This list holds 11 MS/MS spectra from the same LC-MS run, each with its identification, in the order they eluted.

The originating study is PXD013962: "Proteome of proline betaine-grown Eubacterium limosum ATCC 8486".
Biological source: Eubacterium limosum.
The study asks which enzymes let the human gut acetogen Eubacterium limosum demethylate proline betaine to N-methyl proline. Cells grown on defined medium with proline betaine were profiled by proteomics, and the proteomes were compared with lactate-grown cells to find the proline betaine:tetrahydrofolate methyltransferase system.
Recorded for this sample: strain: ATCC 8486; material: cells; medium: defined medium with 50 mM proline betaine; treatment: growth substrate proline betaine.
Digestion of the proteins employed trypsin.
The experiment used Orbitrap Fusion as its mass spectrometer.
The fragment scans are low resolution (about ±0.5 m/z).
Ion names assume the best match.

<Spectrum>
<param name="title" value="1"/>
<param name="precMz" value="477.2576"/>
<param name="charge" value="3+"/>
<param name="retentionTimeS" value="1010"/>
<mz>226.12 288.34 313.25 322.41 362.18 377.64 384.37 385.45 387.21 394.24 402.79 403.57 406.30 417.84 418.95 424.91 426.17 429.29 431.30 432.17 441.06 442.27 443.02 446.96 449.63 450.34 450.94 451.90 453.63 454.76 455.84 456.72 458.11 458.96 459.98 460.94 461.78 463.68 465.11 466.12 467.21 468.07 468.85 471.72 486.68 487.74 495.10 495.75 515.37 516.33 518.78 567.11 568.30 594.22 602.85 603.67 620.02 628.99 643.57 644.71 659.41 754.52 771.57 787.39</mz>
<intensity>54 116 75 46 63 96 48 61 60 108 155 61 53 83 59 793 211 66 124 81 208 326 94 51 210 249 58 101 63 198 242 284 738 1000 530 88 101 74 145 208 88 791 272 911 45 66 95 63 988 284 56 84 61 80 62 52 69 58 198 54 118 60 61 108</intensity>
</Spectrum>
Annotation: 288.34 = y2+ +IR; 515.37 = y5+ +GGI; 643.57 = y6+ +Q; 322.41 = y6++; 771.57 = y7+ +Q; 602.85 = y11++; 226.12 = b2+ +KP; 313.25 = b3+ +S; 659.41 = b6+ +QAM(+15.99); 787.39 = b7+ +Q; 394.24 = b7++; 458.11 = y4+ or b8++; 471.72 = p-H2O+++; 516.33 = y5+ isotope; 644.71 = y6+ isotope
Best candidate: KPSQAM(+15.99)QQGGIIR
Assignment confidence: 99%
Also possible: -

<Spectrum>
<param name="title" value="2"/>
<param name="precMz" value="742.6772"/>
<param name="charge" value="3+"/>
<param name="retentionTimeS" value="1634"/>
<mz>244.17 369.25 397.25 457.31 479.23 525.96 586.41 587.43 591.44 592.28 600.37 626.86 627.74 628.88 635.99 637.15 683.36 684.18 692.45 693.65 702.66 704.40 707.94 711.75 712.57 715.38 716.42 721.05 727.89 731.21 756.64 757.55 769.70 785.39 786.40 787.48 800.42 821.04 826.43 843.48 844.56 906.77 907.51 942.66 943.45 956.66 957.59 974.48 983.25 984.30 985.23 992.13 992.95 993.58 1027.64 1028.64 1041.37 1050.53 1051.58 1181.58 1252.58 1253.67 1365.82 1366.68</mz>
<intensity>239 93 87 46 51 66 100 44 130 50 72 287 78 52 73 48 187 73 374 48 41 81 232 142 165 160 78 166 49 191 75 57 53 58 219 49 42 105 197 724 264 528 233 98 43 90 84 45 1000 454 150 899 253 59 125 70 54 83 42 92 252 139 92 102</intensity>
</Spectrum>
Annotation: 244.17 = y2+ +PK; 457.31 = y4+ +NV; 586.41 = y5+ +E; 715.38 = y6+ +E; 786.40 = y7+ +A; 843.48 = y8+ +G; 1027.64 = y10+ +AI; 906.77 = y17++; 600.37 = b11++; 635.99 = b12++ +A; 692.45 = b13++ +I; 721.05 = b14++ +G; 756.64 = b15++ +A; 821.04 = b16++ +E; 942.66 = b18++ +EN; 992.13 = b19++ +V; 397.25 = b4-H2O+; 591.44 = b11-H2O++; 626.86 = b12-H2O++; 683.36 = b13-H2O++; 711.75 = b14-H2O++; 826.43 = y16++ or y8-NH3+; 587.43 = y5+ isotope; 716.42 = y6+ isotope; 787.48 = y7+ isotope; 844.56 = y8+ isotope; 1028.64 = y10+ isotope
Best candidate: EEGVC(+57.02)DGAHIMAIGAEENVPK
Assignment confidence: 99%
Also possible: -

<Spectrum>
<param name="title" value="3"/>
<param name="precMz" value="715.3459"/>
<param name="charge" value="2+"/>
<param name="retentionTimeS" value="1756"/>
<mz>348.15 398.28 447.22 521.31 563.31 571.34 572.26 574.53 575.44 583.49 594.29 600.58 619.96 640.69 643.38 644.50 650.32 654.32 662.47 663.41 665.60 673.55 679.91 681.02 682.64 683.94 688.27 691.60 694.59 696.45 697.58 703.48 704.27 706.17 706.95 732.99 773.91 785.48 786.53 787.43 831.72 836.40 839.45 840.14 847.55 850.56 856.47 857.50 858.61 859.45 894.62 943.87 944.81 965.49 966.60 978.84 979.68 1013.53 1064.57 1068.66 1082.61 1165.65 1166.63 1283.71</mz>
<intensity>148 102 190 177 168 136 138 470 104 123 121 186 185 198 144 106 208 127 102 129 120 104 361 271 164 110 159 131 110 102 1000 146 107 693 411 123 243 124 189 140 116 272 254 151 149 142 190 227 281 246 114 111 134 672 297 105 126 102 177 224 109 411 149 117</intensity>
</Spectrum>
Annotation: 521.31 = y4+; 650.32 = y5+ +E; 836.40 = y7+ +DA; 965.49 = y8+ +E; 1064.57 = y9+ +V; 1165.65 = y10+ +T; 583.49 = y10++; 594.29 = b5+; 1283.71 = b11+; 574.53 = y10-H2O++; 348.15 = b3-H2O+; 447.22 = b4-H2O+; 706.17 = p-H2O++; 966.60 = y8+ isotope; 1166.63 = y10+ isotope
Best candidate: YTTVEDAENFIK
Assignment confidence: 99%
Also possible: -

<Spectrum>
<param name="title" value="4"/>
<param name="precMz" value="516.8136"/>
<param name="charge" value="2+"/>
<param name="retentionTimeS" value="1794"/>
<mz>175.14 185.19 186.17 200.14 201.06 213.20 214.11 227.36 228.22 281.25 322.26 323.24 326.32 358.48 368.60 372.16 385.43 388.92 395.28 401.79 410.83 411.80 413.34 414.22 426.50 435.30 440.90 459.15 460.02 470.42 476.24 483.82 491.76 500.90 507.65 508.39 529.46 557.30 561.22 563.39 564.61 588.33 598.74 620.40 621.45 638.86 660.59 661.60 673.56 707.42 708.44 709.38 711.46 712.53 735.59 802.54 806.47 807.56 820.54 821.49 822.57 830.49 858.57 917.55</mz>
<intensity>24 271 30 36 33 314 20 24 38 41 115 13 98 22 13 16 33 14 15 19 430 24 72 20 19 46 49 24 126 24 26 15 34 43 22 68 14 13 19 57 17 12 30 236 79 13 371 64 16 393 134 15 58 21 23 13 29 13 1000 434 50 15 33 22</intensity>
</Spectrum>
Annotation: 175.14 = y1+ +R; 322.26 = y2+ +F; 435.30 = y3+ +L; 563.39 = y4+ +Q; 620.40 = y5+ +G; 707.42 = y6+ +S; 820.54 = y7+ +I; 410.83 = y7++; 213.20 = b2+ +LV; 326.32 = b3+ +I; 413.34 = b4+ +S; 470.42 = b5+ +G; 711.46 = b7+ +QL; 858.57 = b8+ +F; 185.19 = a2+; 414.22 = b4+ isotope; 621.45 = y5+ isotope; 708.44 = y6+ isotope; 712.53 = b7+ isotope; 821.49 = y7+ isotope
Best candidate: LVISGQLFR
Assignment confidence: 99%
Also possible: -

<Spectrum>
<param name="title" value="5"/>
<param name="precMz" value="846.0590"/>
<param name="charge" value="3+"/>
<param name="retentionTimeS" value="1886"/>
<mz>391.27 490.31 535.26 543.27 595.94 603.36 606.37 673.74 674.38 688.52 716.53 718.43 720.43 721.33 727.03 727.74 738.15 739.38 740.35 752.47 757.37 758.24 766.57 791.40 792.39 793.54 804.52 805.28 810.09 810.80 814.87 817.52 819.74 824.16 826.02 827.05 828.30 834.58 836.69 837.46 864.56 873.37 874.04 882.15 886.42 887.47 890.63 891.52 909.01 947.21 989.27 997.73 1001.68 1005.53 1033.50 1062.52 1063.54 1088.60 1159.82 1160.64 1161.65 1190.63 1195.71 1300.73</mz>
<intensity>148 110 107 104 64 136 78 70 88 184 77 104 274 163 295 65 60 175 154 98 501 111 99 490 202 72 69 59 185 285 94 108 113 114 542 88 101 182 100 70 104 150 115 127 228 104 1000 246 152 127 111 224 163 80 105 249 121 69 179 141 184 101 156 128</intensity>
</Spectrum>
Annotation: 535.26 = y5+; 606.37 = y6+ +A; 720.43 = y7+ +N; 791.40 = y8+ +A; 1005.53 = y10+ +DV; 1062.52 = y11+ +G; 1190.63 = y12+ +Q; 595.94 = y12++; 688.52 = y14++ +NA; 752.47 = y15++ +Q; 826.02 = y16++ +F; 890.63 = y17++ +E; 947.21 = y18++ +I; 997.73 = y19++ +T; 543.27 = b5+; 757.37 = b7+ +TI; 886.42 = b8+ +E; 1033.50 = b9+ +F; 1161.65 = b10+ +Q; 673.74 = b12++ +NA; 738.15 = b13++ +Q; 766.57 = b14++ +G; 824.16 = b15++ +D; 909.01 = b17++ +VA; 1001.68 = b19++ +NA; 739.38 = b7-H2O+; 814.87 = b15-H2O++; 864.56 = b16-H2O++; 873.37 = b16++ or y9-NH3+; 721.33 = y7+ isotope; 758.24 = b7+ isotope; 792.39 = y8+ isotope; 887.47 = b8+ isotope; 1063.54 = y11+ isotope
Best candidate: EGENLTIEFQNAQGDVANADMAAK
Assignment confidence: 99%
Also possible: -

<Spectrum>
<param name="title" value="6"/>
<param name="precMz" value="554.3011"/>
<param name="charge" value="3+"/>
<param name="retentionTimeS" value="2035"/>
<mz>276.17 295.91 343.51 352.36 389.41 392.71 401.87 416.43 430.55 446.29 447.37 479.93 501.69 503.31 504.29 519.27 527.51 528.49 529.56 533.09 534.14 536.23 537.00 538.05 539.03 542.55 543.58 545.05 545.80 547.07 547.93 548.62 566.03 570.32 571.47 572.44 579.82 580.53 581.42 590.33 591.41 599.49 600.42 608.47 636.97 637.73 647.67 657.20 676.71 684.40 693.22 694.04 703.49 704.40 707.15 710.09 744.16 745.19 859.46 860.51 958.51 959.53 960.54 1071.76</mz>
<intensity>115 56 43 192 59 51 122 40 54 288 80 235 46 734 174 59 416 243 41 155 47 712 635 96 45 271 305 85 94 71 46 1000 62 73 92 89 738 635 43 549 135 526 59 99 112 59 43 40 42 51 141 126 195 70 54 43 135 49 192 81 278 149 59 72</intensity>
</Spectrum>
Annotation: 276.17 = y2+ +TR; 389.41 = y3+ +L; 446.29 = y4+ +G; 503.31 = y5+ +G; 590.33 = y6+ +S; 703.49 = y7+ +L; 352.36 = y7++; 401.87 = y8++ +V; 859.46 = b8+; 958.51 = b9+ +V; 479.93 = b9++; 536.23 = b10++ +L; 579.82 = b11++ +S; 608.47 = b12++ +G; 636.97 = b13++ +G; 744.16 = b15++ +LT; 392.71 = y8-H2O++; 527.51 = b10-H2O++; 599.49 = b12-H2O++; 684.40 = b14-H2O++; 548.62 = p-H2O+++; 447.37 = y4+ isotope; 504.29 = y5+ isotope; 591.41 = y6+ isotope; 704.40 = y7+ isotope; 860.51 = b8+ isotope; 959.53 = b9+ isotope
Best candidate: YPDVVDGIVLSGGLTR
Assignment confidence: 90%
Also possible: -

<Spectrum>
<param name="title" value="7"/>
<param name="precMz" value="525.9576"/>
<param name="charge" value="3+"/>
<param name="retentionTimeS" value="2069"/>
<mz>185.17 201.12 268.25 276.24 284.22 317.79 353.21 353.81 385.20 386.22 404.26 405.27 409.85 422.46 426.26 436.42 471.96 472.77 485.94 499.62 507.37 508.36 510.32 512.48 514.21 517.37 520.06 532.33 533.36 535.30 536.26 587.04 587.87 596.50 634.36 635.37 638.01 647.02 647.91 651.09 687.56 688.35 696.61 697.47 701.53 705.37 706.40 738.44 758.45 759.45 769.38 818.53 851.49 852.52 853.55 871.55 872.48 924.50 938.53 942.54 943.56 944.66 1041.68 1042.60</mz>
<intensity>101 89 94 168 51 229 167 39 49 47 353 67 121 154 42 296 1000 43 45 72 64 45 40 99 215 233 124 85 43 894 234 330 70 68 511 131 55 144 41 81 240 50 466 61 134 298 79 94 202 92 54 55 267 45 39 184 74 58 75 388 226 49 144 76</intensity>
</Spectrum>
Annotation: 276.24 = y2+ +TR; 404.26 = y3+ +Q; 535.30 = y4+ +M; 268.25 = y4++; 634.36 = y5+ +V; 317.79 = y5++; 705.37 = y6+ +A; 353.21 = y6++; 818.53 = y7+ +I; 409.85 = y7++; 596.50 = y10++ +FPE; 647.02 = y11++ +T; 696.61 = y12++ +V; 185.17 = b2+ +LA; 284.22 = b3+ +V; 385.20 = b4+ +T; 532.33 = b5+ +F; 758.45 = b7+ +PE; 871.55 = b8+ +I; 436.42 = b8++; 942.54 = b9+ +A; 471.96 = b9++; 1041.68 = b10+ +V; 587.04 = b11++ +M; 651.09 = b12++ +Q; 701.53 = b13++ +T; 517.37 = y4-H2O+; 638.01 = y11-H2O++; 687.56 = y12-H2O++; 924.50 = b9-H2O+; 512.48 = b10-H2O++; 520.06 = p-H2O+++; 405.27 = y3+ isotope; 536.26 = y4+ isotope; 635.37 = y5+ isotope; 706.40 = y6+ isotope; 759.45 = b7+ isotope; 872.48 = b8+ isotope; 943.56 = b9+ isotope; 1042.60 = b10+ isotope
Best candidate: LAVTFPEIAVMQTR
Assignment confidence: 99%
Also possible: -

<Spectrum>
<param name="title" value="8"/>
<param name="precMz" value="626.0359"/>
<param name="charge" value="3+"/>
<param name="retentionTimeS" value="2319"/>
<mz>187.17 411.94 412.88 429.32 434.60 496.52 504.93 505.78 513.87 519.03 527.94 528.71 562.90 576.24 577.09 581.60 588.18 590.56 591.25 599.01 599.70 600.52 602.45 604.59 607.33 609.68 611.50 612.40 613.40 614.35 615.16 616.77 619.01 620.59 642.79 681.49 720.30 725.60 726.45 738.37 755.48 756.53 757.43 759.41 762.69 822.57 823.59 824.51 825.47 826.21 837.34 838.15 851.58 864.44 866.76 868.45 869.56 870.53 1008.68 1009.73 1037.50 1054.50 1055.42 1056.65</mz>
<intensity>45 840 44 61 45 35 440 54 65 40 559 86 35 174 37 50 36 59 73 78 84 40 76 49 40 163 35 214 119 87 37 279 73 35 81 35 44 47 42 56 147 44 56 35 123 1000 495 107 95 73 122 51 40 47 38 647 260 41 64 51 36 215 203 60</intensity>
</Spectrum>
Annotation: 612.40 = y6+; 725.60 = y7+ +L; 822.57 = y8+ +P; 411.94 = y8++; 1008.68 = y9+ +W; 504.93 = y9++; 755.48 = b7+; 868.45 = b8+ +I; 1054.50 = b9+ +W; 527.94 = b9++; 576.24 = b10++ +P; 681.49 = b12++ +LP; 837.34 = b15++ +VVI; 616.77 = y11-H2O++; 738.37 = b7-NH3+; 1037.50 = b9-NH3+; 756.53 = b7+ isotope; 823.59 = y8+ isotope; 869.56 = b8+ isotope; 1009.73 = y9+ isotope
Best candidate: IIVNDAEIWPLPVVIGK
Assignment confidence: 90%
Also possible: -

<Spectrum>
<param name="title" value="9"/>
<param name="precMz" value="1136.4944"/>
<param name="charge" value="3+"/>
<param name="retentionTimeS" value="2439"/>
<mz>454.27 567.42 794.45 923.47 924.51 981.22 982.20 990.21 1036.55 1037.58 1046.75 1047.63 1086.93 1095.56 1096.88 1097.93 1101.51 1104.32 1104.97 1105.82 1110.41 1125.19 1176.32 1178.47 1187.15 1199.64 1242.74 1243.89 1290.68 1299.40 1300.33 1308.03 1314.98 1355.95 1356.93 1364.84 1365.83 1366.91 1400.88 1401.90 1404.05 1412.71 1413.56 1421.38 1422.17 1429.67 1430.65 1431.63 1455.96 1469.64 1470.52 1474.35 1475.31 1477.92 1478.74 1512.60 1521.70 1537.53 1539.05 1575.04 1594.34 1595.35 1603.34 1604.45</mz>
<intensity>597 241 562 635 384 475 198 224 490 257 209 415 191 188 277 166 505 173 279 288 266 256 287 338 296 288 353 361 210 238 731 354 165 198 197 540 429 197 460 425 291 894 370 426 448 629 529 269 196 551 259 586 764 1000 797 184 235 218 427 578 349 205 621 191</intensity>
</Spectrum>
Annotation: 454.27 = y4+; 567.42 = y5+ +I; 794.45 = y7+ +NI; 923.47 = y8+ +E; 1036.55 = y9+ +L; 1199.64 = y10+ +Y; 1429.67 = y12+ +DD; 1400.88 = y23++; 1474.35 = y24++ +F; 1539.05 = y25++ +E; 990.21 = b16++; 1047.63 = b17++ +D; 1104.97 = b18++ +D; 1421.38 = b23++; 1477.92 = b24++ +I; 1290.68 = y21-H2O++; 1299.40 = b11-H2O+ or y21++; 1364.84 = b22++ or y22++; 1512.60 = b25-NH3++ or b25-H2O++; 924.51 = y8+ isotope; 1037.58 = y9+ isotope; 1430.65 = y12+ isotope
Best candidate: EMAEFAMDNYDRYDNLDDYLENIISYGK
Assignment confidence: 90%
Also possible: -

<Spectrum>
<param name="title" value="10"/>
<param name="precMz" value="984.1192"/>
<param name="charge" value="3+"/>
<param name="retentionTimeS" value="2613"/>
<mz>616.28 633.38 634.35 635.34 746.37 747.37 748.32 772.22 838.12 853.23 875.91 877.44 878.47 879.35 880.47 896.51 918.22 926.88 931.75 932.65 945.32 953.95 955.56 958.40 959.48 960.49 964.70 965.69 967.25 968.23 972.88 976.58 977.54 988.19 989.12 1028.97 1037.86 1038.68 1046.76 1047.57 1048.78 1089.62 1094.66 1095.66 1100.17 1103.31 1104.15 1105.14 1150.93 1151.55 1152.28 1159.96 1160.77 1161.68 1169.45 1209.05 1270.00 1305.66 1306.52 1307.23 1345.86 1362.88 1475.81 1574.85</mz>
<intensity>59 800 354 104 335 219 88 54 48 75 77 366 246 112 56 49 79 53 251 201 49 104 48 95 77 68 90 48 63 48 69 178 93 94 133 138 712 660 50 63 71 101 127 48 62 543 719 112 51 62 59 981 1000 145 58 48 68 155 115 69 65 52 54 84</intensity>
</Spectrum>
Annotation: 633.38 = y5+; 746.37 = y6+ +I; 877.44 = y7+ +M; 976.58 = y8+ +V; 1089.62 = y9+ +L; 1160.77 = y10+ +A; 1047.57 = b10+; 931.75 = b18++; 988.19 = b19++ +L; 1037.86 = b20++ +V; 1103.31 = b21++ +M; 1159.96 = b22++ +I; 1475.81 = y13-H2O+; 634.35 = y5+ isotope; 878.47 = y7+ isotope; 977.54 = y8+ isotope; 1161.68 = y10+ isotope
Best candidate: DLIADSTEAMAMAHAFDALVMIPNC(+57.02)DK
Assignment confidence: 90%
Also possible: -

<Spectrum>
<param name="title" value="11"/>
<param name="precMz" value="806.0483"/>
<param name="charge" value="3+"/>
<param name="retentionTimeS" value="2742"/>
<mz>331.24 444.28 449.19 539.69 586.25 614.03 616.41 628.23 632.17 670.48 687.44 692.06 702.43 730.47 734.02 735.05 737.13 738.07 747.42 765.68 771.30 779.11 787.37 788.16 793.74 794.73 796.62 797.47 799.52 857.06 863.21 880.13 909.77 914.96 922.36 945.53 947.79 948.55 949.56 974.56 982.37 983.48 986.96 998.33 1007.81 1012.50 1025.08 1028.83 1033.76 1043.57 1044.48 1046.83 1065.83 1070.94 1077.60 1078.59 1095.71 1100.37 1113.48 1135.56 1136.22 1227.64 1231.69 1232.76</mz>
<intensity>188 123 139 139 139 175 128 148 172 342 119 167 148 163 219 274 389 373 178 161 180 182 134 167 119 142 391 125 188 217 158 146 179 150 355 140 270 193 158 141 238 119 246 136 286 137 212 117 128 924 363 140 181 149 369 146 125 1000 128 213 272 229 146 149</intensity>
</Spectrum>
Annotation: 331.24 = y3+ +IAK; 444.28 = y4+ +I; 702.43 = y6+ +EE; 1077.60 = y9+ +EDM; 449.19 = b4+; 998.33 = b8+; 1113.48 = b9+ +D; 614.03 = b10++ +L; 670.48 = b11++ +L; 735.05 = b12++ +E; 922.36 = b15++ +DME; 986.96 = b16++ +E; 1043.57 = b17++ +I; 1100.37 = b18++ +I; 1135.56 = b19++ +A; 1078.59 = y9+ isotope
Best candidate: LMGFEYQEDLLEDMEEIIAK
Assignment confidence: 90%
Also possible: -